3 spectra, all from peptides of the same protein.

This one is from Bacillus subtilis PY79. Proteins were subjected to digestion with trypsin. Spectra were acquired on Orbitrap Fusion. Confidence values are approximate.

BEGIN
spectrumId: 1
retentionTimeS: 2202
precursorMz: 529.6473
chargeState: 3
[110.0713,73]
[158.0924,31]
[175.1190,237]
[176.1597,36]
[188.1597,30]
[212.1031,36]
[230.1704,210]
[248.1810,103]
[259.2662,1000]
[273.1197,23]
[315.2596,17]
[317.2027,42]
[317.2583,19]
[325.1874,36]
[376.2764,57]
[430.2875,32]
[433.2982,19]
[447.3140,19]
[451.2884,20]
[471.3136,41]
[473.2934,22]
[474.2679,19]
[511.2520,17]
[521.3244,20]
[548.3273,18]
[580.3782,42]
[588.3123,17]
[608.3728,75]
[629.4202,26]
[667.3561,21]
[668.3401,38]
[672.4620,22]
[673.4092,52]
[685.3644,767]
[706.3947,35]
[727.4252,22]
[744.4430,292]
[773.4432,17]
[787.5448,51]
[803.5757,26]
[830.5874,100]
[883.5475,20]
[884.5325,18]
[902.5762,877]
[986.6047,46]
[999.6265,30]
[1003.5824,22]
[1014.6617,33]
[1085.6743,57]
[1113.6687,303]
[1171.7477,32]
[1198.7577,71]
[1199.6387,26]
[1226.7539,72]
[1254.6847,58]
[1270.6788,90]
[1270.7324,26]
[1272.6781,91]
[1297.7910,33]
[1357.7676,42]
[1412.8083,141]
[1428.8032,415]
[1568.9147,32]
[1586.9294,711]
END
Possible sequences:
#1 [TMT6plex]-SIK[TMT6plex]DPNLADR [very strong]
Explained peaks: 175.1190: y1, 474.2679: y4, 588.3123: y5, 685.3644: y6, 1270.7324: y9, 317.2027: b1, 430.2875: b2, 787.5448: b3, 902.5762: b4, 999.6265: b5, 1113.6687: b6, 1226.7539: b7, 1297.7910: b8, 1412.8083: b9, 158.0924: y1-NH3, 273.1197: y2-NH3, 667.3561: y6-H2O, 668.3401: y6-NH3, 548.3273: b6-H2O(2+), 1085.6743: a6, 1198.7577: a7, 1586.9294: precursor, 325.1874: int. PNL, 511.2520: int. PNLAD, 230.1704: cleaved tag

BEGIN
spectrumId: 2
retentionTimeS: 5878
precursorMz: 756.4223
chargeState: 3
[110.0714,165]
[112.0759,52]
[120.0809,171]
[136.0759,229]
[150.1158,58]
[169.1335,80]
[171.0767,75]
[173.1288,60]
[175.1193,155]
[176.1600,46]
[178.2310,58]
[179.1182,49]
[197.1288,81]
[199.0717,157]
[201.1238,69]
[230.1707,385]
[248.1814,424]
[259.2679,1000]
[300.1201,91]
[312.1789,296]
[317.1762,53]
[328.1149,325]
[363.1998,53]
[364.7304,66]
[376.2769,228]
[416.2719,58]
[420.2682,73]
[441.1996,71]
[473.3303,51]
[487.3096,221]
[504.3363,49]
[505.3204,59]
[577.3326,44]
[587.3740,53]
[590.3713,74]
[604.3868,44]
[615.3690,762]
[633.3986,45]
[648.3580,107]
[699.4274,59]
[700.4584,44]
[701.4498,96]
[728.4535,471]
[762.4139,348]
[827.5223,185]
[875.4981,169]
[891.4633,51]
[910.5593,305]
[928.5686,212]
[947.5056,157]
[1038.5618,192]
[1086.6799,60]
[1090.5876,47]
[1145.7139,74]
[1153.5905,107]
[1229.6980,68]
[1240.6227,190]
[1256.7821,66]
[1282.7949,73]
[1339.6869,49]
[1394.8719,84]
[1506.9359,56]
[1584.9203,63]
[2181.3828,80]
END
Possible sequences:
#1 [TMT6plex]-SVAQIVTVSDYIGQTITSR [very strong]
Explained peaks: 175.1193: y1, 363.1998: y3, 577.3326: y5, 762.4139: y7, 875.4981: y8, 1038.5618: y9, 1153.5905: y10, 1240.6227: y11, 1339.6869: y12, 416.2719: b2, 487.3096: b3, 615.3690: b4, 728.4535: b5, 827.5223: b6, 928.5686: b7, 1229.6980: b10, 910.5593: b7-H2O, 587.3740: a4, 700.4584: a5, 173.1288: int. VT-CO, 201.1238: int. VT, 136.0759: imm. Y, 230.1707: cleaved tag

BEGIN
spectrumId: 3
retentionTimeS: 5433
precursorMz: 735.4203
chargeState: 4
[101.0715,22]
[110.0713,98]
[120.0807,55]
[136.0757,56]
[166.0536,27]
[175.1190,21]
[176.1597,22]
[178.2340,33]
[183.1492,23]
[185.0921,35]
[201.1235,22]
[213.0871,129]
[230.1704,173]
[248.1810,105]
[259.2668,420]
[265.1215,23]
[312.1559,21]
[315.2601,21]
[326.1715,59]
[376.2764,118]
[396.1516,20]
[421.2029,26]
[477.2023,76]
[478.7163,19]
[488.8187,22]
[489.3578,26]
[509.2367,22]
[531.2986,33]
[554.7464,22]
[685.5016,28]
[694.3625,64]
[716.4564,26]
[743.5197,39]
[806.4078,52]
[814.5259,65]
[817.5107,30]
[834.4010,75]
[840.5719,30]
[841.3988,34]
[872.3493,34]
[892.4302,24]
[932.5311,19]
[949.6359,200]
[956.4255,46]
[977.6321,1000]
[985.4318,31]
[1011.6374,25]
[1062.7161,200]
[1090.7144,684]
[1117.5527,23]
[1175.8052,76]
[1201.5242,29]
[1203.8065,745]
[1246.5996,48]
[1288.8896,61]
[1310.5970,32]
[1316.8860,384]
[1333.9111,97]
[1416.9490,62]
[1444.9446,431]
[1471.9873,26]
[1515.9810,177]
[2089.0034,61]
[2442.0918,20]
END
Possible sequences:
#1 [TMT6plex]-VK[TMT6plex]GPHILLQALPDIIEEHPDVM[Oxidation] [very strong]
Explained peaks: 166.0536: y1, 265.1215: y2, 477.2023: y4, 872.3493: y7, 985.4318: y8, 1310.5970: y11, 743.5197: b3, 840.5719: b4, 977.6321: b5, 1090.7144: b6, 1203.8065: b7, 1316.8860: b8, 1444.9446: b9, 1515.9810: b10, 201.1235: y2-CH4SO, 1246.5996: y11-CH4SO, 949.6359: a5, 1062.7161: a6, 1175.8052: a7, 1288.8896: a8, 1416.9490: a9, 185.0921: int. PD-CO, 213.0871: int. PD, 312.1559: int. PDV, 326.1715: int. LPD, 396.1516: int. EEH, 509.2367: int. IEEH, 101.0715: imm. Q, 110.0713: imm. H, 230.1704: cleaved tag

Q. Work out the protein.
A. Spore coat protein SA (cotSA, P46915).

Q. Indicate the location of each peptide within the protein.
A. SIKDPNLADR (42-51), SVAQIVTVSDYIGQTITSR (129-147), VKGPHILLQALPDIIEEHPDVM (203-224).

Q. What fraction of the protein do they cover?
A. covered=51; length=377 residues; coverage=14%